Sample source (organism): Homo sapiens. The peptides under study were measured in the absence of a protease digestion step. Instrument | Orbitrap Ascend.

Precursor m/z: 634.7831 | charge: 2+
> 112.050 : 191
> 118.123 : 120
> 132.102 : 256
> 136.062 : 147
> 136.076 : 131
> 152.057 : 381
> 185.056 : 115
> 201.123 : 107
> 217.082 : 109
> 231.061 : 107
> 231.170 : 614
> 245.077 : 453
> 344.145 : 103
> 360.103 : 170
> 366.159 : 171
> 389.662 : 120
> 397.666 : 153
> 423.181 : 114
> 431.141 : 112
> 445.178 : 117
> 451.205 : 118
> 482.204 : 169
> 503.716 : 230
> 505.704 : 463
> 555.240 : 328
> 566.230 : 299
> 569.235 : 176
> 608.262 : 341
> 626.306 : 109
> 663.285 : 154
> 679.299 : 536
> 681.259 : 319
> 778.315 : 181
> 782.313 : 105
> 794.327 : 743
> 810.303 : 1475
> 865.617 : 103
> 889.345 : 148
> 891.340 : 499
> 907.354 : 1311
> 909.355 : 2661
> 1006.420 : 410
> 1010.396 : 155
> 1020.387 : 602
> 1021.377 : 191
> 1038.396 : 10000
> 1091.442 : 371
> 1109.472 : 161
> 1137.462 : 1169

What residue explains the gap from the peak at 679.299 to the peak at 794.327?
Delta = 115.028; match: aspartate (D) (residue mass 115.027).

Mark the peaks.
ion	m/z
y1	132.102
y2	231.170
b3	366.159
b4	423.181
b6	608.262
b7	679.299
b8	794.327
b8²⁺	397.666
b9	909.355
b10	1038.396
b11	1137.462
b11²⁺	569.235
b9-H2O	891.340
b10-H2O	1020.387
b10-NH3	1021.377
a10	1010.396
a11	1109.472
internal DE-CO	217.082
internal DD	231.061
internal DE	245.077
internal DEV	344.145
internal DDE	360.103
internal ADDE	431.141

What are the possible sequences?
MPHGGQADDEVL
Match confidence: 0.99
Other contenders: n/a

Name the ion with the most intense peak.
The ion observed at m/z 1038.396 is b10. It represents the first 10 residues (MPHGGQADDE), charge 1+.

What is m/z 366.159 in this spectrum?
The peak at m/z 366.159 is the ion b3, which here means the first 3 residues (MPH), charge 1+.

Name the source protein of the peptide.
Inactive tyrosine-protein kinase 7 (PTK7, Q13308), residues 1005 to 1016.